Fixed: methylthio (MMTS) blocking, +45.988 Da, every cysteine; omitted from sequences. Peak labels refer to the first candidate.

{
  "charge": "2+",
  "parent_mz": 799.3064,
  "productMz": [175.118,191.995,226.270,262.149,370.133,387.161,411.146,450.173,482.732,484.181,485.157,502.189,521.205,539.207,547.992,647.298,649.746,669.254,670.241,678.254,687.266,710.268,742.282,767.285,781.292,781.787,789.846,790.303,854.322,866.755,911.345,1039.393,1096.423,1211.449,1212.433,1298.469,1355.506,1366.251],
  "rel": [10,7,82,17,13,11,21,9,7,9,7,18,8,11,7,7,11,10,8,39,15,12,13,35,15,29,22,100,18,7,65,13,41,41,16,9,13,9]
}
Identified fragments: {"175.12": "y1 +R", "262.15": "y2 +S", "411.15": "y3 +C", "539.21": "y4 +Q", "710.27": "y6 +GN", "767.29": "y7 +G", "854.32": "y8 +S", "911.35": "y9 +G", "1039.39": "y10 +Q", "1096.42": "y11 +G", "1211.45": "y12 +N(deam)", "1298.47": "y13 +S", "649.75": "y13²⁺", "1355.51": "y14 +G", "678.25": "y14²⁺", "742.28": "y15²⁺ +Q", "387.16": "b5", "502.19": "b6 +N(deam)", "687.27": "b8 +GQ", "370.13": "b5-NH3", "484.18": "b6-H2O", "485.16": "b6-NH3", "669.25": "b8-H2O", "670.24": "b8-NH3", "790.30": "p-H2O²⁺"}
Candidate sequences:
1. GGQGSN(deam)GQGSGGNQCSR (prob. 99%)
Mods: deamidation on N6 | Elemental formula: C56H92N24O27S2 | Monoisotopic mass: 1596.6005 Da | Mass error: -1.4 ppm | Intensity explained: 71% | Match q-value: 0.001 | Protein match: Insulin receptor substrate 4 (IRS4, O14654) | Observed mass: 1596.598 Da | Residues the ladder does not order: G12-N13

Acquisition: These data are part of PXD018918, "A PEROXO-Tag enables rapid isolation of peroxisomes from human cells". organism=Homo sapiens. Recorded for this sample: strain: HEK293T; material: whole-cell lysate; extract: none (whole-cell digest); pool: Control-PEROXO and HA-PEROXO cells combined, high pH fractionated. For digestion, trypsin was used. Tandem mass spectra were obtained on Q Exactive HF-X.